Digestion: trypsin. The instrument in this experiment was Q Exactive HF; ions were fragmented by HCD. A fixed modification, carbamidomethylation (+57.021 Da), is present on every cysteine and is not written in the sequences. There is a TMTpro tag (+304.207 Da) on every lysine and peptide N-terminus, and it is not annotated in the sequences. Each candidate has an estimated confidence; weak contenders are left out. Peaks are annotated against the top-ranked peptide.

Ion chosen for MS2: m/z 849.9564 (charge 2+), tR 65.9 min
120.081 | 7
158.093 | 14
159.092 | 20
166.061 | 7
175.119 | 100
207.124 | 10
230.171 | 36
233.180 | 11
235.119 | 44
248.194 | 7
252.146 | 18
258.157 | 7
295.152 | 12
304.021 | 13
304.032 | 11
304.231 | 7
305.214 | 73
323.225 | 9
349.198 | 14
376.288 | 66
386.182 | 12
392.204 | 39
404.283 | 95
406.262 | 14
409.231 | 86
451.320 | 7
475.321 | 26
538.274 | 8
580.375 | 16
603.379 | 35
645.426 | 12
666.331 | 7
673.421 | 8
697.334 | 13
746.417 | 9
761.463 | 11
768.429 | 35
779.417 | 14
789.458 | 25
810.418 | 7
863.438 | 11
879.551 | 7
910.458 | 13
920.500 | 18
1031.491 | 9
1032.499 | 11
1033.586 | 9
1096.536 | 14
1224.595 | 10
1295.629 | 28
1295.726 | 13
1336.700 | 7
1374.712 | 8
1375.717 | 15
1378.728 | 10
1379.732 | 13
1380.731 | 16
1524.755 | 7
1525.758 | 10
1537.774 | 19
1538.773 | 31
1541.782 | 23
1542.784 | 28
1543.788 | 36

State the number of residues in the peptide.
It contains 11 residues.

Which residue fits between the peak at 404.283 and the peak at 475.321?
The spacing comes out at 71.038. That corresponds to alanine (A), residue mass 71.037.

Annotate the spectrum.
158.093 y1-NH3; 159.092 imm W; 175.119 y1; 207.124 int. PH-CO; 235.119 int. PH; 295.152 y2-NH3; 305.214 cleaved tag; 376.288 a1; 386.182 int. AQW; 392.204 y3-NH3; 404.283 b1; 409.231 y3; 475.321 b2; 538.274 y4; 603.379 b3; 666.331 y5; 761.463 a4; 779.417 y6; 789.458 b4; 910.458 y7; 920.500 b5; 1033.586 b6; 1096.536 y8; 1224.595 y9; 1295.629 y10

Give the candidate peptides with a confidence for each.
VAQWMIQEPHR
Probability: 0.99